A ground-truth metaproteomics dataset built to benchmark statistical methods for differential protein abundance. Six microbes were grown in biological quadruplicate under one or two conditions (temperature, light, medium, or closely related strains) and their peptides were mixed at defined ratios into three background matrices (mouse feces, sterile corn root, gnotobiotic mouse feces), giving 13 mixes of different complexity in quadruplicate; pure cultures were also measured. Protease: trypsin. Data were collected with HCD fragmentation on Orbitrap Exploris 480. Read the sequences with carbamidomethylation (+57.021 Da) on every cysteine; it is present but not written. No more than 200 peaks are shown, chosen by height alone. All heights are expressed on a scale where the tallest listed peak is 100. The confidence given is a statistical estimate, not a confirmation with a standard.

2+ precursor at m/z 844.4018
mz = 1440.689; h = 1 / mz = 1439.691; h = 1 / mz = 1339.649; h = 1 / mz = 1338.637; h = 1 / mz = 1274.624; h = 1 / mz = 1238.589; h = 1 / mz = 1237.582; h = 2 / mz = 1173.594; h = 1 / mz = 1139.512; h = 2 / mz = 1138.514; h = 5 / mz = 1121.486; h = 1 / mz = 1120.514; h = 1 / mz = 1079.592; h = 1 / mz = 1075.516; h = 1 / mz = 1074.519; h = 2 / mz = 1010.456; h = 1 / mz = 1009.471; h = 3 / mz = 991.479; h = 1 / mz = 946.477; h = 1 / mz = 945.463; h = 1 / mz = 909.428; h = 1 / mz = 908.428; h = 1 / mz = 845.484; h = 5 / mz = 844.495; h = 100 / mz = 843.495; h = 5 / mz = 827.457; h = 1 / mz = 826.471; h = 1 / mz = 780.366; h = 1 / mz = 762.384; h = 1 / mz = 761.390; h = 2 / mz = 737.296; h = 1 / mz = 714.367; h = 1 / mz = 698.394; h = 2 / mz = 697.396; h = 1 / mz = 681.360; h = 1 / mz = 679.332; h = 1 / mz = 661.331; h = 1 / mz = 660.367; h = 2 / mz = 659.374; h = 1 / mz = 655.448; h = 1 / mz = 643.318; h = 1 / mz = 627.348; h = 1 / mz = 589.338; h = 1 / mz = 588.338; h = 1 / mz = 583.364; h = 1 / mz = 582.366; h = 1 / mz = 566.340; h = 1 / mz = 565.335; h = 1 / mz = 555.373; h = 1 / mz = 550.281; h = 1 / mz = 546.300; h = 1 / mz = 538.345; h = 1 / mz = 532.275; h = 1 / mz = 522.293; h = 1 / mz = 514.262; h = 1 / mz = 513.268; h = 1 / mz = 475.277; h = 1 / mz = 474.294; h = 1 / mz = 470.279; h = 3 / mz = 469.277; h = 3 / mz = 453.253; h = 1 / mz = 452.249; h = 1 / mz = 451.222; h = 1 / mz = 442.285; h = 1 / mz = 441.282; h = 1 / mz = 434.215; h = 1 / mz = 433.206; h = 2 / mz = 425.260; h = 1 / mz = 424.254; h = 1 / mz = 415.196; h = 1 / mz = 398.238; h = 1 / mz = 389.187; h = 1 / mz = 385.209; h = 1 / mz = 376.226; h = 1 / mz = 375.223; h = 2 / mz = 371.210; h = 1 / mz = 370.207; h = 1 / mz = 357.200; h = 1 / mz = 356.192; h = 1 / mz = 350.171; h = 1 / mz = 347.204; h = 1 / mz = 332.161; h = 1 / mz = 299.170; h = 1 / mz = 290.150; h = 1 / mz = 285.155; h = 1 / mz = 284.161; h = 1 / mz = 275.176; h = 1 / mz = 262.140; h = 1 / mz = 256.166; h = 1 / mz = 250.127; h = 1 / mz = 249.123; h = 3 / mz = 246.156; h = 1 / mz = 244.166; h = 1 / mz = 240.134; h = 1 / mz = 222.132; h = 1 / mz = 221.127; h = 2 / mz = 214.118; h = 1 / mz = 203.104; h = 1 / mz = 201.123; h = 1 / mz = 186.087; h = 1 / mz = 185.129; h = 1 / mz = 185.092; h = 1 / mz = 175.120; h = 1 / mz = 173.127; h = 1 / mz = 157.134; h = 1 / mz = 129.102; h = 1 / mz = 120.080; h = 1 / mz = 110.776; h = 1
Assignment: TFTTVETM[Oxidation]TNAQTAR - 0.99
PTMs: oxidation on M8
Monoisotopic mass: 1686.7883 Da
Mass error: +0.4 ppm
Order not fixed by the main ion series: T1-F2, T9-N10, A11-Q12
Peak assignments: [(1138.51, "y10"), (1009.47, "y9"), (249.12, "b2"), (221.13, "a2"), (1139.51, "y10 iso1"), (1074.52, "y10-CH4SO"), (1237.58, "y11"), (433.21, "b4-H2O"), (761.39, "y7"), (532.28, "b5-H2O"), (1010.46, "b9-H2O"), (415.20, "internal TNAQ"), (175.12, "y1"), (1439.69, "y13"), (908.43, "y8"), (350.17, "b3"), (1338.64, "y12"), (1238.59, "y11 iso1"), (347.20, "y3"), (1075.52, "y10-CH4SO iso1"), (1120.51, "y10-H2O"), (250.13, "b2 iso1"), (643.32, "y6-NH3"), (1173.59, "y11-CH4SO"), (1339.65, "y12 iso1"), (909.43, "y8 iso1"), (332.16, "b3-H2O"), (186.09, "internal NA"), (546.30, "y5"), (185.09, "internal TT-H2O"), (451.22, "b4"), (550.28, "b5"), (780.37, "b7"), (522.29, "a5"), (120.08, "F immonium"), (1440.69, "y13 iso1"), (201.12, "internal TV"), (1121.49, "y10-NH3"), (679.33, "b6"), (246.16, "y2"), (222.13, "a2 iso1"), (173.13, "internal TV-CO"), (203.10, "internal TT")]